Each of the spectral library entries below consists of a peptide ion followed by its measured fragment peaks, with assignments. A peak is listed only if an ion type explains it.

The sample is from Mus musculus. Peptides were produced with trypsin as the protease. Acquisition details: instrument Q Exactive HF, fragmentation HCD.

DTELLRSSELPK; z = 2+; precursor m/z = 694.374
101.108	4	K immonium
102.056	6	E immonium
129.102	33	y1-H2O
130.087	11	y1-NH3
147.113	31	y1
189.087	4	a2
199.072	4	b2-H2O
217.082	7	b2
226.155	20	y2-H2O
244.165	100	y2
328.114	4	b3-H2O
330.166	5	int SEL
346.125	5	b3
357.250	7	y3
636.865	9	y11 2+
685.373	7	precursor-H2O 2+
1003.501	5	a9
1031.500	51	b9
1116.593	13	a10
1144.584	54	b10
Est. probability: 0.99

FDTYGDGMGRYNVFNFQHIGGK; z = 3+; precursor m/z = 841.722
101.071	10	Q immonium
110.072	30	H immonium
120.081	100	F immonium
129.102	18	y1-H2O
130.086	8	y1-NH3
136.076	38	Y immonium
147.113	19	y1
204.134	7	y2
235.107	31	a2
237.123	36	int TY-CO
261.156	25	y3
263.102	65	b2
265.118	9	int TY
346.140	24	b3-H2O
364.150	31	b3
374.240	20	y4
511.299	18	y5
786.424	9	y7
818.917	11	y14 2+
819.420	13	y14 2+ M+1
884.437	8	y15 2+
900.473	13	y8
912.950	41	y16 2+
961.451	7	y17-H2O 2+
970.468	20	y17 2+
989.970	7	y18-H2O 2+
990.473	12	y18-H2O 2+ M+1
990.977	16	y18-H2O 2+ M+2
998.974	67	y18 2+
1047.532	13	y9
1080.507	28	y19 2+
1179.537	7	y21-H2O 2+
Est. probability: 0.99

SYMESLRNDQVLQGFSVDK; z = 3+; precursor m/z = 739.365
101.071	14	Q immonium
102.055	9	E immonium
104.053	13	M immonium
120.081	26	F immonium
129.102	27	y1-H2O
130.086	22	y1-NH3
136.076	42	Y immonium
147.113	34	y1
173.129	15	int SL-CO
201.124	14	int SL
223.108	100	a2
242.150	7	int LQ
251.101	39	b2
261.091	7	int ME
262.140	17	y2
448.238	14	y4
595.302	7	y5
652.330	30	y6
763.358	18	y7-NH3
780.384	12	y7
853.442	15	y15 2+
893.472	24	y8
909.438	7	y16-NH3 2+
917.963	22	y16 2+
983.487	32	y17 2+
992.530	9	y9
1096.462	7	b9
1224.525	12	b10
Est. probability: 0.90

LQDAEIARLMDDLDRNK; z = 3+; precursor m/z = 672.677
101.071	5	Q immonium
102.055	4	E immonium
104.053	4	M immonium
129.102	12	y1-H2O
130.087	5	y1-NH3
147.113	8	y1
201.124	4	int DL-CO
214.155	3	a2
225.123	13	b2-NH3
229.118	3	int DL
242.150	23	b2
244.094	4	int QD
261.156	3	y2
357.177	8	b3
417.257	9	y3
645.372	10	y5
730.389	14	y12 2+
760.395	14	y6
794.910	13	y13 2+
821.916	7	y14-NH3 2+
830.429	35	y14 2+
875.425	3	y7
878.932	12	y15-H2O 2+
879.426	20	y15-NH3 2+
887.941	100	y15 2+
942.961	5	y16-H2O 2+
943.460	26	y16-NH3 2+
951.975	15	y16 2+
Est. probability: 0.99

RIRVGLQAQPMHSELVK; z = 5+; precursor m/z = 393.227
101.072	31	Q immonium
110.072	35	H immonium
129.102	55	y1-H2O
130.086	46	y1-NH3
147.113	100	y1
246.182	16	y2
291.696	24	b5 2+
348.237	55	b6 2+
356.703	19	y6 2+
359.266	13	y3
403.754	15	b7-NH3 2+
412.267	99	b7 2+
439.273	12	b8-NH3 2+
447.785	59	b8 2+
470.750	47	y8 2+
526.268	19	y9-NH3 2+
565.360	11	b5-NH3
575.342	18	y5
695.315	10	int PMHSEL
712.397	23	y6
843.440	10	y7
Est. probability: 0.99